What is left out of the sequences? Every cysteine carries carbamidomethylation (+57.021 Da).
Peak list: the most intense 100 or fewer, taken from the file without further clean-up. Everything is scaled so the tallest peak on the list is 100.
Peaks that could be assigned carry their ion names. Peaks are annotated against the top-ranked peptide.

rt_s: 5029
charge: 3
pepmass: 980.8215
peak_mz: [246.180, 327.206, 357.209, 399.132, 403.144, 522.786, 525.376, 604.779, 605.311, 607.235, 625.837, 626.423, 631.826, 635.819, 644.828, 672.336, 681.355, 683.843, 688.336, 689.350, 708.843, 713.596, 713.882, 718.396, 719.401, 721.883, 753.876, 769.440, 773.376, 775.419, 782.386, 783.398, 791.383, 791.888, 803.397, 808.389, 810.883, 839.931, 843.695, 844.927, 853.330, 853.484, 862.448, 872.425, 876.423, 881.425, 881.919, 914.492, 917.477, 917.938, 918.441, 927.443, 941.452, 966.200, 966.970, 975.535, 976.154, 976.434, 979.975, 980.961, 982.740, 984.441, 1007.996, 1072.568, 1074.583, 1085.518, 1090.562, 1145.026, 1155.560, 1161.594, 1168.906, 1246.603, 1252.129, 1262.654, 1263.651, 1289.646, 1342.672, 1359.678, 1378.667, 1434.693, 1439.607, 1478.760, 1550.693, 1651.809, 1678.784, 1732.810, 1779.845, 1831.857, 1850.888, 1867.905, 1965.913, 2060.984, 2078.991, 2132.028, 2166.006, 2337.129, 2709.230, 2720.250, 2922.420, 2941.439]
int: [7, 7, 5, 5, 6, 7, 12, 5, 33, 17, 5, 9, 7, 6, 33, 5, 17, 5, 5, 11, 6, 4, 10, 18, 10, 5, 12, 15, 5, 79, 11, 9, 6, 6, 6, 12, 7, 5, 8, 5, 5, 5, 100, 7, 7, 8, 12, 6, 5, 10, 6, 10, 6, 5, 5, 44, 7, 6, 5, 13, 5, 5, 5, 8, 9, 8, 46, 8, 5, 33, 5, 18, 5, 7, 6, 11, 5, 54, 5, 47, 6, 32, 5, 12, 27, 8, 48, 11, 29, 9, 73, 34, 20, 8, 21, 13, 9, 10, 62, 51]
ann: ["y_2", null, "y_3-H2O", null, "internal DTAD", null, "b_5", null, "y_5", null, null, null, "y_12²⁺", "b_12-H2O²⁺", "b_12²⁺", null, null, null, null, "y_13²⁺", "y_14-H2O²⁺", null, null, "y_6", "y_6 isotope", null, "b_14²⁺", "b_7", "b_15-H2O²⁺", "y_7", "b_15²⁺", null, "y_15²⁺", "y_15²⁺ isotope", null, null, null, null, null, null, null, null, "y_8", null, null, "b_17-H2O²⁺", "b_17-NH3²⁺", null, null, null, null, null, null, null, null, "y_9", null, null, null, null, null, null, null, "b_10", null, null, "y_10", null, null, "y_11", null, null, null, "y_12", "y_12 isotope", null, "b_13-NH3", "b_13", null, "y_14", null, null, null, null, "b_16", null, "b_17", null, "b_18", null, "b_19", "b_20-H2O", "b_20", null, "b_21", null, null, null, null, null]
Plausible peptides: {"LKGILEDM[Oxidation]GVTDAFGDTADLSGLTEEVK": "99%"}
PTMs: oxidation on M8
Chemical formula: C126H206N30O48S
Calculated monoisotopic mass: 2939.4321 Da
Mass error: +3.6 ppm
Intensity explained: 61%
Bond coverage: 16 of 27
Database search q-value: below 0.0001
Order taken from the database: L1-L5, E6-D7, M8-V10, T11-D12, T24-E26, V27-K28

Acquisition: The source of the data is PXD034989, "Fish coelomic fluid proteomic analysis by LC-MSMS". Proteins were subjected to digestion with trypsin. MS/MS acquired on timsTOF Pro.